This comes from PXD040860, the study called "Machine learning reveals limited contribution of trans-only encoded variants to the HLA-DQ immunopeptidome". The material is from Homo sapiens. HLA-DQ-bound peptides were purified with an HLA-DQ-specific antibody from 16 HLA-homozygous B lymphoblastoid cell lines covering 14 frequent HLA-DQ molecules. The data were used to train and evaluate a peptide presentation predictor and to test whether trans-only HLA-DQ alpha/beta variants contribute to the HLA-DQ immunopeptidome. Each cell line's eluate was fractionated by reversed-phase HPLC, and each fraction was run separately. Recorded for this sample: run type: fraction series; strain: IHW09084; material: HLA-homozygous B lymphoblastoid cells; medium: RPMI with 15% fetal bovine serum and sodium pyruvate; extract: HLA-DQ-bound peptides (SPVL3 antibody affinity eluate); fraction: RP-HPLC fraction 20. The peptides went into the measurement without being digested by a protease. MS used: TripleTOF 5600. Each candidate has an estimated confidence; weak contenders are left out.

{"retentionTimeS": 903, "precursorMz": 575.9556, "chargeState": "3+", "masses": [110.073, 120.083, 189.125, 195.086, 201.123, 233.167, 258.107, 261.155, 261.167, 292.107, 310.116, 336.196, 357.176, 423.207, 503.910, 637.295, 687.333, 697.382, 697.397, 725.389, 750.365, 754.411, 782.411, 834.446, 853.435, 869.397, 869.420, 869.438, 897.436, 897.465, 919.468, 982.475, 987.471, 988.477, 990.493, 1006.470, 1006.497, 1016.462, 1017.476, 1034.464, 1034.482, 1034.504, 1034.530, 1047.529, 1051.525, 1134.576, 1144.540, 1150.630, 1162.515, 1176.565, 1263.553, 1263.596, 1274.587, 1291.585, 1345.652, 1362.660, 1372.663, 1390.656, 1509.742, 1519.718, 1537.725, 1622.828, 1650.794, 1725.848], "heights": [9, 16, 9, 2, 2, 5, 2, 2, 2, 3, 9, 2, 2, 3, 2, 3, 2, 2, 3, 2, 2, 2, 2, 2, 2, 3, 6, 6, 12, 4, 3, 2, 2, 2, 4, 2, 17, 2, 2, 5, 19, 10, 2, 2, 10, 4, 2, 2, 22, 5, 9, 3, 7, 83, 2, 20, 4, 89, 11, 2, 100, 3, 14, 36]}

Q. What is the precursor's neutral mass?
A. 1724.845 Da, found by subtracting 1.00728 from the m/z and multiplying the difference by 3.

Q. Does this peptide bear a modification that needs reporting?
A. No, nothing to report.

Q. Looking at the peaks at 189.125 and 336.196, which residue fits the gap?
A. The gap is 147.071, which matches phenylalanine (F), residue mass 147.068.

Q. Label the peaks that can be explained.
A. y2 +LG 189.125, y3 +F 336.196, b3 +DGH 310.116, b4 +L 423.207, b7 +NRG 750.365, b8 +F 897.436, b9 +H 1034.482, b11 +QE 1291.585, b12 +V 1390.656, b13 +F 1537.725, b14 +L 1650.794, b3-H2O 292.107, b9-H2O 1016.462, b9-NH3 1017.476, b10-H2O 1144.540, b11-NH3 1274.587, b11-H2O++ 637.295, b12-H2O 1372.663, b12-NH3++ 687.333, b13-H2O 1519.718, a8 869.438, a9 1006.497, a11 1263.596, a12 1362.660, a13 1509.742, a14 1622.828, p 1725.848, internal GH 195.086, internal QE 258.107, internal QEV 357.176, imm(H) 110.073, imm(F) 120.083

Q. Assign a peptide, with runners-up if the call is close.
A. DGHLNRGFHQEVFLG
Assignment confidence: 0.99

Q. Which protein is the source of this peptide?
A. 45 kDa calcium-binding protein (SDF4, Q9BRK5), residues 70 to 84.

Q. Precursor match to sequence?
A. Taking 575.9534 as the calculated m/z, the error equals +3.9 ppm.

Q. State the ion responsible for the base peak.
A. The m/z 1537.725 peak is b13, meaning the first 13 residues (DGHLNRGFHQEVF), charge 1+.

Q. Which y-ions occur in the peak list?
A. y2 and y3.